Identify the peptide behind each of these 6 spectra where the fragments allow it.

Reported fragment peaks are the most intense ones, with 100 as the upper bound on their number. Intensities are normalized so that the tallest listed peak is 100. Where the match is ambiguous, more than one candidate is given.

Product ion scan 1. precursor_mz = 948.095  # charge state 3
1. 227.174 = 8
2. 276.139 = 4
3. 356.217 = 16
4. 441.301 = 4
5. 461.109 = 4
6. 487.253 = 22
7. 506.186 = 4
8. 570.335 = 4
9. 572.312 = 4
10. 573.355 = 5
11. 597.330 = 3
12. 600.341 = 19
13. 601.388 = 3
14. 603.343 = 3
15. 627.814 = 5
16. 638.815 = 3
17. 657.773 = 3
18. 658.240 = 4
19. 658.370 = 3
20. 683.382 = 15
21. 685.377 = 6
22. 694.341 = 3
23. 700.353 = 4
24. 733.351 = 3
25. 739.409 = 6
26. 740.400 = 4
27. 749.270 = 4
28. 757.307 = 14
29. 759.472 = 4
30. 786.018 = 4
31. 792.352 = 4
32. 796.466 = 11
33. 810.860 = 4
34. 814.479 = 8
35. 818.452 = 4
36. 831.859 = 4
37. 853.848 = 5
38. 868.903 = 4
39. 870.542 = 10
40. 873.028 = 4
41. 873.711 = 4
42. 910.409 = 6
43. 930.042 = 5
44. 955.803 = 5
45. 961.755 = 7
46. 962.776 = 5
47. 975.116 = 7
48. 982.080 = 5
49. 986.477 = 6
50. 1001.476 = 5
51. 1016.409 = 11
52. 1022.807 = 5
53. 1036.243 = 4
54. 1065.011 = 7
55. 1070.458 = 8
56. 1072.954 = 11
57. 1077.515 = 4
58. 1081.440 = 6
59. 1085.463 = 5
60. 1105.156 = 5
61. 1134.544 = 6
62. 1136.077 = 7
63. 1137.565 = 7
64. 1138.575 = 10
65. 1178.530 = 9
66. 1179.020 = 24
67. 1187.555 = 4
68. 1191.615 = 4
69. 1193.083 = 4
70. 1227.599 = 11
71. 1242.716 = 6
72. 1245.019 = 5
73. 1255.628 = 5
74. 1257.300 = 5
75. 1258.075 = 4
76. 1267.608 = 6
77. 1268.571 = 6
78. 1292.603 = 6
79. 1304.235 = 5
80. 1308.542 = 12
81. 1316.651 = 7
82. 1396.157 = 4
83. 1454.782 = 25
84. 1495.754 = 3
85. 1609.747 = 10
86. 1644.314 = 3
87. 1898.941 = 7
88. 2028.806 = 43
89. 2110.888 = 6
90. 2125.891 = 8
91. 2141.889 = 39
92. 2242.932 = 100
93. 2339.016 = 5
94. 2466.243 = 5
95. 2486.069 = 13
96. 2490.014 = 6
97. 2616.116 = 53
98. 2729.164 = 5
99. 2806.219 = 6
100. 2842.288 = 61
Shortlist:
#1 IIEMITIGDQPFNDYDYC[+57.0215]NTELR, carrying a sodium ion in place of a proton (+21.982 Da) at an undetermined site 0.90
From protein: Inactive ribonuclease-like protein 9 (Rnase9, P60154); Observed mass: 2841.263 Da
Fragment annotation:
792.352 y6
1070.458 y8 +DY
853.848 y13++
2028.806 y16 +GD[+21.9819]Q
2141.889 y17 +I
2242.932 y18 +T
1178.530 y19++ +I
2616.116 y21 +EM
1308.542 y21++
2729.164 y22 +I
227.174 b2 +II
356.217 b3 +E
487.253 b4 +M
600.341 b5 +I
814.479 b7 +TI
1609.747 b14
2339.016 y19-NH3
683.382 b6-H2O
796.466 b7-H2O

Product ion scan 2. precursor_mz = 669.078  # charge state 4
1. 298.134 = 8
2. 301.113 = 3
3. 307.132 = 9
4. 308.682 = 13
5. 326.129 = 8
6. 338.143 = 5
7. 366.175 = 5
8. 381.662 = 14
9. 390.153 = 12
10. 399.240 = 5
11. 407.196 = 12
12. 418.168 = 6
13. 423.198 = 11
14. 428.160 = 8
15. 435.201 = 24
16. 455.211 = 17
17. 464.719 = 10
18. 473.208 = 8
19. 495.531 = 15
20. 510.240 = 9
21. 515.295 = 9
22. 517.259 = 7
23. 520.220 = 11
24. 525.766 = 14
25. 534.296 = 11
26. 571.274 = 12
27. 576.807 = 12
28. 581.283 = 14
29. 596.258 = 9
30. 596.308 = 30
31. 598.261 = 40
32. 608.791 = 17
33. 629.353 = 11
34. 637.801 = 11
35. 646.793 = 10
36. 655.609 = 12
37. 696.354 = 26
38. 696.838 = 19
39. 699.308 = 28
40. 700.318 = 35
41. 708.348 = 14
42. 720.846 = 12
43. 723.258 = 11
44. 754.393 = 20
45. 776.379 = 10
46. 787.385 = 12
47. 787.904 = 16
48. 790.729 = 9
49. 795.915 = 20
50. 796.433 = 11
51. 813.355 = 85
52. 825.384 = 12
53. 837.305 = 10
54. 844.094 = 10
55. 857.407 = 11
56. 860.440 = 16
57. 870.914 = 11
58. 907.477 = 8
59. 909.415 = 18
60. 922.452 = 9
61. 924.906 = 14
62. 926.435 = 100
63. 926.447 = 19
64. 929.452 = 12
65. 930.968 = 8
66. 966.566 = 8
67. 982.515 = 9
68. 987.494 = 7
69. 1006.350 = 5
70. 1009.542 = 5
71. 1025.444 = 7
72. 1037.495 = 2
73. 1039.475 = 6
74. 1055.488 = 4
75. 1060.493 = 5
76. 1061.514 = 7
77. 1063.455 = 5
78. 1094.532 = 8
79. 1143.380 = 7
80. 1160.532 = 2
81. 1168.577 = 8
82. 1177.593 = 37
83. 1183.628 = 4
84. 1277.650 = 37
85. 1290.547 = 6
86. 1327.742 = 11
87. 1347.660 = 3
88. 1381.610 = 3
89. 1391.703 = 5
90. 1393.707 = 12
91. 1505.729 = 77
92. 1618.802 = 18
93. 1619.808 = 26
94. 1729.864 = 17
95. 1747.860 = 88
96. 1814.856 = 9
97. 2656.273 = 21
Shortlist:
#1 GNVEHKN[+0.9840]GQLVVDNLEINTYQC[+57.0215]K 0.55
#2 GN[+0.9840]VEHKNGQLVVDNLEINTYQC[+57.0215]K 0.30
#3 none of these 0.15
From protein: Glyceraldehyde-3-phosphate dehydrogenase, testis-specific (Gapdhs, Q64467); Observed mass: 2672.283 Da
Fragment annotation (top candidate):
435.201 y3 +QC[+57.0215]K
598.261 y4 +Y
699.308 y5 +T
813.355 y6 +N
926.435 y7 +I
1055.488 y8 +E
1168.577 y9 +L
1177.593 b11
1391.703 b13 +VD
696.354 b13++
1505.729 b14 +N
1618.802 b15 +L
1747.860 b16 +E
930.968 b17++ +I
418.168 y3-NH3
909.415 y7-NH3
455.211 y7-NH3++
520.220 b5-NH3
1061.514 b10-NH3
1729.864 b16-H2O
922.452 b17-NH3++
301.113 int N[+0.9840]GQ
366.175 int VEH
1619.808 b15 13C

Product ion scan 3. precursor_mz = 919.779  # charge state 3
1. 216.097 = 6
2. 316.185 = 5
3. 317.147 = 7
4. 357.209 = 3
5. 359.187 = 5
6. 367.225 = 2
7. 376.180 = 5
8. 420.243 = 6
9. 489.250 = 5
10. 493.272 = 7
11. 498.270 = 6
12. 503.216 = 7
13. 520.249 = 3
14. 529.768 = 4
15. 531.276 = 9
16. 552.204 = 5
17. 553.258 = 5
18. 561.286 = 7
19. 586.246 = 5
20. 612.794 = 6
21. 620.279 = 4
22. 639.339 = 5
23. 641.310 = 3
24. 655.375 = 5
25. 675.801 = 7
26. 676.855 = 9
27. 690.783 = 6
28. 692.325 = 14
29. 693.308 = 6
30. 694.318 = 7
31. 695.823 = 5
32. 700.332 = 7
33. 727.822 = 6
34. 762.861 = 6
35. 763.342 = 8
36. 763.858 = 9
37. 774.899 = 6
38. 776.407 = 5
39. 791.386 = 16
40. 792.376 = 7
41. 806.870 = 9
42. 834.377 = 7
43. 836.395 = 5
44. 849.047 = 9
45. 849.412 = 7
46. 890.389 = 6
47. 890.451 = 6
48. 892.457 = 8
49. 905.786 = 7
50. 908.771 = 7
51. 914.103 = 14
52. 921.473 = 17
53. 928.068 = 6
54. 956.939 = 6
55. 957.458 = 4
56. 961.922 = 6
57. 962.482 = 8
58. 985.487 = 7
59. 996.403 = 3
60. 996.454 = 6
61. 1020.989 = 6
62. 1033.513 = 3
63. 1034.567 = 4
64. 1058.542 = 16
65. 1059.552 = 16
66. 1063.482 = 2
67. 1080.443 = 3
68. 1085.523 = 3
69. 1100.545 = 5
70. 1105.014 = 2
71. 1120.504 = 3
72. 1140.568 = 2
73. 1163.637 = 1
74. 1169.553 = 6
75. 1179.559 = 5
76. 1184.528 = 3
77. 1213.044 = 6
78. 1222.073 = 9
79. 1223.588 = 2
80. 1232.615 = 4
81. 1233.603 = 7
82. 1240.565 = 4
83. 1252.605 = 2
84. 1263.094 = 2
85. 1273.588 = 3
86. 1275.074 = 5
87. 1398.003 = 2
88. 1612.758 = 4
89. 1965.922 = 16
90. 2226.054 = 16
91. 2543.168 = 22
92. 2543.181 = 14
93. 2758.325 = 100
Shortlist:
#1 TITSQWKEEDATLSSPAVVMPTMGR plus a sodium ion in place of a proton (+21.982 Da), site not determined 0.90
From protein: Methylmalonate-semialdehyde/malonate-semialdehyde dehydrogenase [acylating], mitochondrial (Aldh6a1, Q9EQ20); Observed mass: 2756.315 Da
Fragment annotation:
561.286 y5
692.325 y6 +M
791.386 y7 +V
890.451 y8 +V
1058.542 y10 +PA
529.768 y10++
1232.615 y12 +SS
956.939 y18++
1020.989 y19++ +K
2543.181 y23
316.185 b3 +TIT
531.276 b5 +SQ
1240.565 b10
1612.758 b14
806.870 b14++
1033.513 b19++
1105.014 y20-H2O++
1169.553 y21-NH3++
1213.044 y22-NH3++
1263.094 y23-H2O++
700.332 b6-NH3
890.389 b16-NH3++
914.103 precursor-NH3+++
317.147 int TSQ
498.270 int PAVVM
1059.552 y10 13C

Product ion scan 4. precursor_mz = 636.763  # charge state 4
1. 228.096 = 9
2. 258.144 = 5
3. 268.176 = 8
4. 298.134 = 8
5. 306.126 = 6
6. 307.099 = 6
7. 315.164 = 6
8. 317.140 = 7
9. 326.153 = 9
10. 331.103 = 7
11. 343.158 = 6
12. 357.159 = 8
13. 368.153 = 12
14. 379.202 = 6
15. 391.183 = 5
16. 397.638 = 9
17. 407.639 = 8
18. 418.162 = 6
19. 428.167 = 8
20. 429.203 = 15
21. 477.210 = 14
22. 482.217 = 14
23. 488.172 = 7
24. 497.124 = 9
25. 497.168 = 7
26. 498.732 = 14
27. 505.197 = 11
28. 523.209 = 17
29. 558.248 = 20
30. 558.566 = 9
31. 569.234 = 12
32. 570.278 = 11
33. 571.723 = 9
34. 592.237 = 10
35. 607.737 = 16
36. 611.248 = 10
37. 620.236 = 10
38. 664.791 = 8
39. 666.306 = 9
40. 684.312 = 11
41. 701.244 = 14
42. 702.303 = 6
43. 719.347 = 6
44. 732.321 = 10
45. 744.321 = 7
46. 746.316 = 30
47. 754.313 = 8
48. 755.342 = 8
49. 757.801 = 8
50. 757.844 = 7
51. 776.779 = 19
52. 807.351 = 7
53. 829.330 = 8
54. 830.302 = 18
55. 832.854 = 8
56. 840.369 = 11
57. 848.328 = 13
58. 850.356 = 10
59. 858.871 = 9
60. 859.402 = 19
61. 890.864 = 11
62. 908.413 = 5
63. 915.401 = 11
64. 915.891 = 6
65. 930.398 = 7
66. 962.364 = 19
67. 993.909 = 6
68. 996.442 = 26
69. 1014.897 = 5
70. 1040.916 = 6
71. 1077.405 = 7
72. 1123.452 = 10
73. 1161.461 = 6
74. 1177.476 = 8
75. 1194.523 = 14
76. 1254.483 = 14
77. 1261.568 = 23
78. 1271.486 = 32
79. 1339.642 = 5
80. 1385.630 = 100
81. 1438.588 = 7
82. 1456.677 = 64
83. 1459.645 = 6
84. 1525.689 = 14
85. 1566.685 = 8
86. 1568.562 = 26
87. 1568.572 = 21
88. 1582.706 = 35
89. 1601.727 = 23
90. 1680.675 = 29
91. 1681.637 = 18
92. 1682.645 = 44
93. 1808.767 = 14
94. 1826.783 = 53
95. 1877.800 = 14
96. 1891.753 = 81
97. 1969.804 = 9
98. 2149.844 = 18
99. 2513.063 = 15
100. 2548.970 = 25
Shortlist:
#1 PSGTSQC[+57.0215]EDGS[-18.0106]AGGFQHLDMHSEK 0.25
#2 PSGTSQC[+57.0215]E[-18.0106]DGSAGGFQHLDMHSEK 0.05
#3 PSGTSQC[+57.0215]ED[-18.0106]GSAGGFQHLDMHSEK 0.05
#4 none of these 0.65
Observed mass: 2543.023 Da
Fragment annotation (top candidate):
746.316 y6
859.402 y7 +L
996.442 y8 +H
498.732 y8++
1385.630 y12
1456.677 y13 +A
1525.689 y14 +S[-18.0106]
1582.706 y15 +G
1826.783 y17 +ED
993.909 y18++ +C[+57.0215]
343.158 b4
558.248 b6 +SQ
962.364 b9 +C[+57.0215]ED
258.144 y2-H2O
684.312 y12-H2O++
840.369 y16-H2O++
1808.767 y17-H2O
1969.804 y18-NH3
829.330 b8-H2O
830.302 b8-NH3
890.864 b18-H2O++

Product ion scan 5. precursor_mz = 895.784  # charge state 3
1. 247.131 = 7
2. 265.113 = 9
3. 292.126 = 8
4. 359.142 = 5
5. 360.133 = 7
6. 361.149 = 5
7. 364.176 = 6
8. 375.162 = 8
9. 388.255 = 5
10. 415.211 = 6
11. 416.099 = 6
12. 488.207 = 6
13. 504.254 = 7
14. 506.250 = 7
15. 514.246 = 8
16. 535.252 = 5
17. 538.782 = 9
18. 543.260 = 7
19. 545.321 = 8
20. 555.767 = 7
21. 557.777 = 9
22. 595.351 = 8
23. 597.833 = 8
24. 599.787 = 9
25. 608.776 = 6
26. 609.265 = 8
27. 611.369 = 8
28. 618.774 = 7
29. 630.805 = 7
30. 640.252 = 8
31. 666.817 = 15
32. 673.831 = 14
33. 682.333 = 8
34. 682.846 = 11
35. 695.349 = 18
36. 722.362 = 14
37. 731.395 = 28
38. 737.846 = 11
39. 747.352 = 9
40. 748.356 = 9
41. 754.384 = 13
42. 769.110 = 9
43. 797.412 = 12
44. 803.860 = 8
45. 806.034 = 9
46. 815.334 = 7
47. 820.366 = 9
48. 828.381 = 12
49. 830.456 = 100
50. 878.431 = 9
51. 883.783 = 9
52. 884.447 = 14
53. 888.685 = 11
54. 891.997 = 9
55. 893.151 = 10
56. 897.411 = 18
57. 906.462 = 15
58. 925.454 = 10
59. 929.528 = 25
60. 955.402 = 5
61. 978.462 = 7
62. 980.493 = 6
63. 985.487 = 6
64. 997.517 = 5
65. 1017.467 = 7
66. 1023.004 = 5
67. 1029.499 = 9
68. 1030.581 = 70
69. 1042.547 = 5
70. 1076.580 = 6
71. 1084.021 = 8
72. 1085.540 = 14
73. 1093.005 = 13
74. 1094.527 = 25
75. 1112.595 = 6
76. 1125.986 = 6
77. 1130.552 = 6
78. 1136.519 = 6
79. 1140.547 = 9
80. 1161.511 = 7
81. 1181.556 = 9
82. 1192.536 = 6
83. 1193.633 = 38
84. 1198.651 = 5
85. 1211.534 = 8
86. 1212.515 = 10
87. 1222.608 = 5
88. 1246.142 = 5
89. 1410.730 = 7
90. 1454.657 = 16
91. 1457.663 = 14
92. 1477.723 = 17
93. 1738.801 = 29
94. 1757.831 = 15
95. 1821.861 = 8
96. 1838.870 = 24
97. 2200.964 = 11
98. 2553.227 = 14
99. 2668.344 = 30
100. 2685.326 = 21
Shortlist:
#1 QIHN[+0.9840]FISTSTFSQYTVVDDIAVAK 0.80
#2 none of these 0.20
Observed mass: 2684.330 Da
Fragment annotation:
388.255 y4
731.395 y7 +DDI
830.456 y8 +V
929.528 y9 +V
1030.581 y10 +T
1193.633 y11 +Y
1222.608 y22++
754.384 b6
1029.499 b9 +STS
1130.552 b10 +T
828.381 b14++
1093.005 b19++
925.454 b8-NH3
506.250 b9-H2O++
630.805 b11-NH3++
673.831 b12-H2O++
737.846 b13-H2O++
1738.801 b15-H2O
1838.870 b16-NH3
1084.021 b19-H2O++
1140.547 b20-H2O++
2685.326 precursor

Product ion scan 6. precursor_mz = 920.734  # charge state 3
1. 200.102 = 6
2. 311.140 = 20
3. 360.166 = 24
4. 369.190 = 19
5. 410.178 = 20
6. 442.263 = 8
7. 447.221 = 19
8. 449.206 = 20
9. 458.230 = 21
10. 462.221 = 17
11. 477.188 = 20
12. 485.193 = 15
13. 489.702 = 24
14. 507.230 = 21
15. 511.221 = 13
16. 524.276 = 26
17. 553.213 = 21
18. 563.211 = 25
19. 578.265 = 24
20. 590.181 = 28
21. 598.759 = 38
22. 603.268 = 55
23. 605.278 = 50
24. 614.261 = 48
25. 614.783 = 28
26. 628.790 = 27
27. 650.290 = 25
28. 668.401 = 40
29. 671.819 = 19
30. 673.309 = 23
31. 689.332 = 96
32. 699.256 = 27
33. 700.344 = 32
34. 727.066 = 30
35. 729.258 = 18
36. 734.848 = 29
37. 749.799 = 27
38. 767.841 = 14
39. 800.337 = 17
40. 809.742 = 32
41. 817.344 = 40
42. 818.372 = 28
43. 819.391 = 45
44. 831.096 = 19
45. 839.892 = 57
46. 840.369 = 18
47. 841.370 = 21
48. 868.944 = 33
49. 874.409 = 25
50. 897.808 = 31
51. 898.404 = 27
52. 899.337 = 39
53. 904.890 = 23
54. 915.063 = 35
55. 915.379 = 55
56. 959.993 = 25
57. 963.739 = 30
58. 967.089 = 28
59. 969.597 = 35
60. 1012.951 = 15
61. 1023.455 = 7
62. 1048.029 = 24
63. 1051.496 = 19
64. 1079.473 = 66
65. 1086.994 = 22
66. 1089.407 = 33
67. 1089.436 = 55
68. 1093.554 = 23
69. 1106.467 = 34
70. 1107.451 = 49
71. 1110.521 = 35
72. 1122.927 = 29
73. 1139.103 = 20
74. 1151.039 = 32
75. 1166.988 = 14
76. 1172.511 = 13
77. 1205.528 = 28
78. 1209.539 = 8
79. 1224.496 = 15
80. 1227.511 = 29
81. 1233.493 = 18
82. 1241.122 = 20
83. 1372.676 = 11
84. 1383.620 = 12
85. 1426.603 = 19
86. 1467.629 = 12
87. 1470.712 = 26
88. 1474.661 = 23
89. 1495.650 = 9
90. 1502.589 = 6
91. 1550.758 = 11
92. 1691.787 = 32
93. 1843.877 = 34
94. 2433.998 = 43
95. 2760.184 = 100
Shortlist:
#1 C[+39.9949]GVC[+57.0215]QKTVYFAEEVQC[+57.0215]EGNSFHK 0.70
#2 none of these 0.30
Observed mass: 2759.180 Da
Fragment annotation:
689.332 y6
818.372 y7 +E
489.702 y8++ +C[+57.0215]
1106.467 y9 +Q
1205.528 y10 +V
603.268 y10++
767.841 y13++ +AEE
841.370 y14++ +F
1086.994 y18++
1151.039 y19++ +Q
817.344 b7
1079.473 b9 +VY
1426.603 b12 +FAE
1089.436 y9-NH3
699.256 b6-NH3
898.404 b8-H2O
915.063 precursor-NH3+++
2760.184 precursor

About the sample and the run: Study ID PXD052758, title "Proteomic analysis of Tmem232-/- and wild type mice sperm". The specimen is from Mus musculus. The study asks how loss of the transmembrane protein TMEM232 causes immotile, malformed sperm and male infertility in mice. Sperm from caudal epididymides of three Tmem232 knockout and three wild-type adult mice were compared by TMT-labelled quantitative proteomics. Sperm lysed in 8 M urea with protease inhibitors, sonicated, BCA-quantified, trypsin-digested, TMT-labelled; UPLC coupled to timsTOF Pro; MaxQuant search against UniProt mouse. The proteins were cleaved with trypsin. Note that the instrument was timsTOF Pro. Charge deconvolution was applied to those fragments whose charge was readable.